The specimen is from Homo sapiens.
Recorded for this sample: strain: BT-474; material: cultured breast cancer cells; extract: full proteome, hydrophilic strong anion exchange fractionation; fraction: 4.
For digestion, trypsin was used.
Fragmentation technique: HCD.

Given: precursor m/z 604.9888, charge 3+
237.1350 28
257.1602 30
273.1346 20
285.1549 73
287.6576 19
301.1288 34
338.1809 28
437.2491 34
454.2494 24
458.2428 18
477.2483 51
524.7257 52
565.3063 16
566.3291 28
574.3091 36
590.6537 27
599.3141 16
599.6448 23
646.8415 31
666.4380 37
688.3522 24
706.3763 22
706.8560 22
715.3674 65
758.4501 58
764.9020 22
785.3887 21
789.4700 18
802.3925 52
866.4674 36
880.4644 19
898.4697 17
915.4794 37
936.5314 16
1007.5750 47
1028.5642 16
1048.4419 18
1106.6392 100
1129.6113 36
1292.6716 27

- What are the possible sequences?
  {"[Carbamyl]-GAIVHYTILNNHVYR": 0.99}

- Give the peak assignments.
  237.1350  internal VH
257.1602  a3
273.1346  internal HY-CO
285.1549  b3
287.6576  y4++
301.1288  internal HY
338.1809  y2
437.2491  y3
458.2428  y7++
565.3063  y9++
574.3091  y4
599.3141  p-NH3+++
599.6448  p-NH3+++ isotope
646.8415  y10++
688.3522  y5
706.8560  y11-NH3++
715.3674  y11++
764.9020  y12++
785.3887  b7
802.3925  y6
880.4644  b8-H2O
898.4697  b8
915.4794  y7
1028.5642  y8
1129.6113  y9
1292.6716  y10

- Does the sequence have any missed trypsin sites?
  None present.

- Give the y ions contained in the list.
  y2, y3, y4, y5, y6, y7, y8, y9, y10, y11 and y12.

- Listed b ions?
  b3, b7 and b8.